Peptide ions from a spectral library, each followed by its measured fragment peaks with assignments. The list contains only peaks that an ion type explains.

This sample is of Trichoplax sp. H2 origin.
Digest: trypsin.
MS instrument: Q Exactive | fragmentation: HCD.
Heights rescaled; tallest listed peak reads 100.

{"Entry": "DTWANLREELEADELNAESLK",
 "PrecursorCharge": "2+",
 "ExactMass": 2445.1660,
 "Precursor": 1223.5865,
 "peak_mz": [260.195, 347.226, 385.150, 476.269, 547.309, 661.349, 774.432, 903.469, 985.953, 986.457, 1115.508, 1166.073, 1214.580, 1215.071, 1228.594, 1357.638, 1428.691, 1543.696, 1672.748, 1785.822, 1899.862, 1972.952, 2099.960, 2100.959],
 "i": [15, 89, 16, 49, 38, 28, 15, 67, 13, 32, 28, 42, 42, 100, 25, 41, 15, 51, 54, 35, 12, 11, 15, 28],
 "label": ["y2", "y3", "b3-H2O", "y4", "y5", "y6", "y7", "y8", "b17^2", "b8", "b9", "y20^2", "precursor-H2O^2", "precursor-NH3^2", "b10", "b11", "b12", "b13", "b14", "b15", "b16", "y17", "b18", "b18 iso1"]}
Conf.: 99%

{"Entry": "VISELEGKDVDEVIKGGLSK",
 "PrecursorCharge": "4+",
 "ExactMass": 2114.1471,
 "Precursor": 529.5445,
 "peak_mz": [147.113, 183.113, 185.165, 186.124, 189.087, 201.122, 213.160, 215.139, 216.134, 217.082, 234.144, 243.133, 312.155, 330.166, 356.228, 401.263, 443.259, 456.778, 461.271, 465.783, 562.980, 589.366, 630.345, 635.004, 672.700, 702.449, 722.902, 778.418, 787.421, 801.519, 843.966, 930.559, 952.000, 1045.584, 1259.682],
 "i": [9, 5, 100, 8, 33, 6, 17, 9, 4, 44, 12, 7, 5, 14, 5, 6, 6, 5, 29, 9, 14, 23, 5, 49, 7, 21, 19, 6, 12, 5, 13, 5, 5, 7, 5],
 "label": ["y1", "int(IS-H2O)", "a2", "int(GK)", "int(SE-CO)", "int(IS)", "b2", "int(EL-CO)", "y2-H2O", "int(SE)", "y2", "int(EL)", "int(ISE-H2O)", "int(ISE)", "int(IKGG)", "y8^2", "y5-H2O", "y9-H2O^2", "y5", "y9^2", "y16^3", "y6", "y12^2", "y18^3", "y19^3", "y7", "y14^2", "y15-H2O^2", "y15^2", "y8", "y16^2", "y9", "y18^2", "y10", "y12"]}
Conf.: 99%

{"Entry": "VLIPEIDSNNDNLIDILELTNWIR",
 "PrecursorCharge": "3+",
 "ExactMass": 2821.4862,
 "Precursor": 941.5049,
 "peak_mz": [175.119, 185.165, 197.128, 201.123, 213.159, 215.138, 227.102, 229.118, 243.133, 288.202, 326.243, 340.187, 342.202, 455.210, 457.255, 474.282, 552.337, 588.323, 665.423, 689.373, 802.456, 931.496, 1044.581, 1272.687],
 "i": [41, 42, 5, 8, 100, 5, 16, 7, 16, 21, 31, 15, 14, 15, 5, 15, 7, 43, 5, 43, 40, 55, 41, 43],
 "label": ["y1", "a2", "int(LT-H2O)", "int(ID-CO)", "b2", "int(LT)", "int(PE)", "int(ID)", "int(EI)", "y2", "b3", "int(IPE)", "int(LID)", "int(PEID)", "y3-NH3", "y3", "b5", "y4", "b6", "y5", "y6", "y7", "y8", "y10"]}
Conf.: 99%